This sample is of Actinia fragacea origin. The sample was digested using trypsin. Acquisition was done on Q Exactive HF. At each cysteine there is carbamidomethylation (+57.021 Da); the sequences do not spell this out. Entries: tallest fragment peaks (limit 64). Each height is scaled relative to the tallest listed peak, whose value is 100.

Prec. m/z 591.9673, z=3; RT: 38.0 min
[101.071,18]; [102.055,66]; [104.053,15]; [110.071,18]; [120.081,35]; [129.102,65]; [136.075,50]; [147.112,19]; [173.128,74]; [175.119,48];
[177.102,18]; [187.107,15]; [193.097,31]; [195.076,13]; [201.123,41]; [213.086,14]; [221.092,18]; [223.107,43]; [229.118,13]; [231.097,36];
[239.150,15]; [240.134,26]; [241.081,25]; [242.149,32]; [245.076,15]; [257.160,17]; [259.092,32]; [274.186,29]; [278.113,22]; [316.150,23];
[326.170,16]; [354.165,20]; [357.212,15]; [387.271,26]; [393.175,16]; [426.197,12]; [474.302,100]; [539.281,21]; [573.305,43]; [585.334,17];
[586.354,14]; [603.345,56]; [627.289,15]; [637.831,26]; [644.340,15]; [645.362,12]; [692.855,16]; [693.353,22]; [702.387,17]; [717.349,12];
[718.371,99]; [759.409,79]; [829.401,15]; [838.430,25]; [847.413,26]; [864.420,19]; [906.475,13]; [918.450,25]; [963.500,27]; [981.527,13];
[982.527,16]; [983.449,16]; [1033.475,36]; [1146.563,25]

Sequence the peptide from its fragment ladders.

The precursor has m/z 591.9673 and charge 3+, which gives a neutral mass of 1772.880 Da.

Starting from water plus a proton (19.018), the y series reads from the C-terminus:
y1 175.119: +156.101 = R
y2 274.186: +99.067 = V
y3 387.271: +113.085 = L/I
y4 474.302: +87.031 = S
y5 603.345: +129.043 = E
y6 718.371: +115.026 = D
y7 847.413: +129.042 = E
y8 918.450: +71.037 = A
y9 1033.475: +115.025 = D
y10 1146.563: +113.088 = L/I
From the final y ion to the full peptide (MH+): 627.32 = a gap that this step does not resolve

Reading, N- to C-terminus: <627.32>LDAEDESLVR (unresolved stretches are given as masses). Any L could be I.

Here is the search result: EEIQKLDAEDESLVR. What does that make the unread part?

- EEIQK: calculated 627.323, observed 627.32
Peptide mass: 1772.879 Da (calculated).

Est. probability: 0.99
Fragment ions: immonium Q = 101.071 | a1 = 102.055 | int(SL-CO) = 173.128 | y1 = 175.119 | int(SL) = 201.123 | int(LD) = 229.118 | a2 = 231.097 | b2-H2O = 241.081 | int(IQ) = 242.149 | int(ED) = 245.076 | y2-NH3 = 257.160 | b2 = 259.092 | y2 = 274.186 | b3-H2O = 354.165 | int(KLD) = 357.212 | y3 = 387.271 | y4 = 474.302 | y5-H2O = 585.334 | y5 = 603.345 | y11 2+ = 637.831 | y12-H2O 2+ = 692.855 | y12-NH3 2+ = 693.353 | y6 = 718.371 | y7-H2O = 829.401 | b7-H2O = 838.430 | y7 = 847.413 | y8 = 918.450 | y9 = 1033.475 | y10 = 1146.563